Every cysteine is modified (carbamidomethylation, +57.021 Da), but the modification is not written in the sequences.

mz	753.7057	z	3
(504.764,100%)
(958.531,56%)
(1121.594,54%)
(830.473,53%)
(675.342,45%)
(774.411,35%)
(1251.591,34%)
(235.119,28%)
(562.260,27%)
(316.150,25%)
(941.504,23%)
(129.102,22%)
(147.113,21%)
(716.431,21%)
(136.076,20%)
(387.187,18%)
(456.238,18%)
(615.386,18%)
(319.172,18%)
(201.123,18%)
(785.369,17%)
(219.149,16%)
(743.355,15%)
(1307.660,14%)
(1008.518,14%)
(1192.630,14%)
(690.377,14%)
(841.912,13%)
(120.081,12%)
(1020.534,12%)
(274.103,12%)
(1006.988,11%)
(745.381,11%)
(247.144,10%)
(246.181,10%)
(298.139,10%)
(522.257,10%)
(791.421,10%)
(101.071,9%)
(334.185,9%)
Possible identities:
  VFSDKLTVMDDPHVIGAN[Deamidated]GSR (95%)
Elemental formula: C97H155N27O33S; Precursor mass error: -2.1 ppm; Explained intensity: 51%; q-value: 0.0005; Measured neutral mass: 2258.095 Da
Assignments: 504.76 (y10++), 675.34 (y7), 774.41 (y8), 1251.59 (b11), 235.12 (int PH), 562.26 (y6), 456.24 (y9++), 319.17 (y3), 201.12 (int TV), 785.37 (y15++), 219.15 (a2), 743.36 (b13++), 1008.52 (y10), 690.38 (b6), 841.91 (y16++), 120.08 (F immonium), 1006.99 (y19++), 247.14 (b2), 334.19 (int PHV)

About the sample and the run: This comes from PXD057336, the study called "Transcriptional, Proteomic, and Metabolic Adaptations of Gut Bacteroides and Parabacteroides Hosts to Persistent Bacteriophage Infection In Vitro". Proteolysis was carried out with trypsin. The instrument in this experiment was Orbitrap Exploris 480; ions were fragmented by HCD.